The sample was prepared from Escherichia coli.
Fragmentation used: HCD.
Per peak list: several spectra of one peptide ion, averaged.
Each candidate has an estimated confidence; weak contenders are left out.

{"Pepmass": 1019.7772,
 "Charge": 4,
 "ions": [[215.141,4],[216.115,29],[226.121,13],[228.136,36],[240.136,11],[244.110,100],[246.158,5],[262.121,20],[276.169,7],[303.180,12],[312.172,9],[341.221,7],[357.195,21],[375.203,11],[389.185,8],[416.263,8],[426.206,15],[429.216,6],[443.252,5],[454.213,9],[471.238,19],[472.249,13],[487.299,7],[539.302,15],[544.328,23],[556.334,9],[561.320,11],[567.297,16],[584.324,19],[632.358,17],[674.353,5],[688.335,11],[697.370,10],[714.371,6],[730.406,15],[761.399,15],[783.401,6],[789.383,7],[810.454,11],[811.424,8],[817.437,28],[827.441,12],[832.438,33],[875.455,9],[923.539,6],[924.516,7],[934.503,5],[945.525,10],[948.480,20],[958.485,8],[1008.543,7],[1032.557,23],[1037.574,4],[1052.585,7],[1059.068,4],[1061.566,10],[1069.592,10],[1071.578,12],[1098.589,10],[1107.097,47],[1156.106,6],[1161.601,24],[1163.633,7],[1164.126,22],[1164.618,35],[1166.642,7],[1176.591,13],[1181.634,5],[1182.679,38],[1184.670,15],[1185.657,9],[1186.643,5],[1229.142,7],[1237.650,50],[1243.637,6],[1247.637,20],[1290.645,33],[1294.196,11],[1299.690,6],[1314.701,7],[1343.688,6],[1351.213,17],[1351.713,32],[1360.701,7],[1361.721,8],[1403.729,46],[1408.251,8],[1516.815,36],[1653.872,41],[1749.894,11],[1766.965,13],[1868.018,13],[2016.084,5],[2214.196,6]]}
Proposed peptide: KLLLDINDSGLPAAGEFLDMITPQYLADLMSWGAIGAR [0.90]
Modified residues: none | Explained intensity: 29% | Backbone bonds with an ion: 17 of 37
Peak labels: 240.136 int(PAA) | 246.158 y2 | 303.180 y3 | 357.195 y7-NH3++ | 389.185 int(PQY) | 416.263 y4 | 426.206 int(PAAGE) | 487.299 y5 | 544.328 y6 | 688.335 int(PQYLAD) | 730.406 y7 | 817.437 y8 | 934.503 b18++ | 948.480 y9 | 1052.585 b10-NH3 | 1061.566 y10 | 1069.592 b10 | 1156.106 b22-NH3++ | 1161.601 y21++ | 1164.618 b22++ | 1176.591 y11 | 1182.679 b11 | 1247.637 y12 | 1290.645 y23-H2O++ | 1343.688 y13-NH3 | 1360.701 y13 | 1361.721 y13 13C | 1868.018 b18